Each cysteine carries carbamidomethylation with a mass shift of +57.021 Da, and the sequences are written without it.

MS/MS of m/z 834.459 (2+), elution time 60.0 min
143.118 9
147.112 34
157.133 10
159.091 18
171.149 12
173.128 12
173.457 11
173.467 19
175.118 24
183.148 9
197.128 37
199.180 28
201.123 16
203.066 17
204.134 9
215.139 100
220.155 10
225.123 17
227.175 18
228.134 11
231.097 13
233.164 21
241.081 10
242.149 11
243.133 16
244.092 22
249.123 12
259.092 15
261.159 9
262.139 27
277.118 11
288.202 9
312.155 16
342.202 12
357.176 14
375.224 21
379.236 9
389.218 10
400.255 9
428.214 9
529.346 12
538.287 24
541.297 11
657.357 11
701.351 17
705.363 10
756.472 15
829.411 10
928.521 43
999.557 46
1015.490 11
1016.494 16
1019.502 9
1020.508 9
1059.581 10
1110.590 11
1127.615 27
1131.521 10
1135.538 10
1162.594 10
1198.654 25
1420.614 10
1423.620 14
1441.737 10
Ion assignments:
y1 +R	175.118
y2 +L	288.202
y5 +GAL	529.346
y7 +NI	756.472
y9 +GD	928.521
y10 +A	999.557
y11 +Q	1127.615
y12 +A	1198.654
y14 +DQ	1441.737
b2 +LL	227.175
b3 +D	342.202
b5 +QA	541.297
y11-17	1110.590
a2	199.180
internal IGA	242.149
internal AGD	244.092
internal LDQ	357.176
internal LDQA	428.214
Proposed sequence: LLDQAQAGDNIGALLR (0.98)
Modifications: none | Molecular formula: C71H122N22O24 | Theoretical neutral mass: 1666.9002 Da | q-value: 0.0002 | Neutral mass: 1666.903 Da | Order not shown by the fragments: G8-D9, N10-I11, G12-L14

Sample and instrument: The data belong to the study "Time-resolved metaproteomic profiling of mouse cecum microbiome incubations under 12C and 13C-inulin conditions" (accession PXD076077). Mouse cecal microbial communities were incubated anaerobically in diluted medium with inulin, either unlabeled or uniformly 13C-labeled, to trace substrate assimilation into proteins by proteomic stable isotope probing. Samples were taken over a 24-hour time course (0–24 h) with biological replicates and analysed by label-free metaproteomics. Proteins were digested with trypsin. Acquisition details: instrument Orbitrap Fusion, fragmentation HCD.